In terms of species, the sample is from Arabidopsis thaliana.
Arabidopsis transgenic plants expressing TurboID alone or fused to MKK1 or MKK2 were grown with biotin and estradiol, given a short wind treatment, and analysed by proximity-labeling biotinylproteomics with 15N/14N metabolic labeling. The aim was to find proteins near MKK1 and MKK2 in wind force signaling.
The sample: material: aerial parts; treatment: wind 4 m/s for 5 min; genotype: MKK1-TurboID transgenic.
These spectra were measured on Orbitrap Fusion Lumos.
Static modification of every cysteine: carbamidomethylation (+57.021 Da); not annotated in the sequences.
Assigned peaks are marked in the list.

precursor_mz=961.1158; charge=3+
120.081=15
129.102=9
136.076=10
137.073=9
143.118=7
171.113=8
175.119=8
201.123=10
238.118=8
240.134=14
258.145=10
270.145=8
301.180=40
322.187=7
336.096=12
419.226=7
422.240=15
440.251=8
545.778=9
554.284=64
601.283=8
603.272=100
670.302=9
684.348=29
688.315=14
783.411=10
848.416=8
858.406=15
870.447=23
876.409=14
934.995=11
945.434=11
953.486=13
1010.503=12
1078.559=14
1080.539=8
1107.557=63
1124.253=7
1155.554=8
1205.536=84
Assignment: unassigned